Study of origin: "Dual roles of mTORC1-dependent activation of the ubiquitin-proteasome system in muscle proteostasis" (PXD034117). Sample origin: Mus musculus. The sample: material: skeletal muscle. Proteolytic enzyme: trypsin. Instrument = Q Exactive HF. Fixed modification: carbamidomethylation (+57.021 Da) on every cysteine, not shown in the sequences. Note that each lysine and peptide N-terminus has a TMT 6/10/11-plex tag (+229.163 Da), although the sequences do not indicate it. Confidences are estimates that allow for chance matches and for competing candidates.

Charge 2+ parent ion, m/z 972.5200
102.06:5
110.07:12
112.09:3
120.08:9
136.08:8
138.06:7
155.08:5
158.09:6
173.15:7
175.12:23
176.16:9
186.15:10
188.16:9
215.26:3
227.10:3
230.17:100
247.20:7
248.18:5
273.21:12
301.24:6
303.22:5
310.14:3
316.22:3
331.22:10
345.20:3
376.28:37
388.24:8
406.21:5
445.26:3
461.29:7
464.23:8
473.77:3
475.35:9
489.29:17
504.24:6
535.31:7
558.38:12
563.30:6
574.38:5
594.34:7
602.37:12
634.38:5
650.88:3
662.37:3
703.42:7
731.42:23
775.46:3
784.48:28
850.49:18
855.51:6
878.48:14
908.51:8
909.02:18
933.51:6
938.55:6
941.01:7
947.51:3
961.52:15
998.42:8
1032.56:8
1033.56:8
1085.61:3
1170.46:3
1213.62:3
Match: TGTLEFM[Oxidation]APEM[Oxidation]VK (confidence 99%)
Mods: oxidation on M7 and oxidation on M11; Chemical formula: C80[13C]8H144N16[15N]2O26S2; Precursor mass error: +5.4 ppm; Intensity explained: 58%; Backbone bonds with an ion: 8 of 12; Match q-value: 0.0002; Protein's organism: Mus musculus; Measured neutral mass: 1943.025 Da
Fragment matches: 102.06 [imm(E)], 120.08 [imm(F)], 230.17 [intact tag], 303.22 [a1], 331.22 [b1], 376.28 [y1], 388.24 [b2], 461.29 [a3], 475.35 [y2], 489.29 [b3], 558.38 [y3-64], 574.38 [a4], 602.37 [b4], 703.42 [a5], 731.42 [b5], 784.48 [y5-64], 850.49 [a6], 855.51 [y6-64], 878.48 [b6], 961.52 [b7-64], 1032.56 [b8-64], 1033.56 [b8-64 isotope], 1213.62 [y8]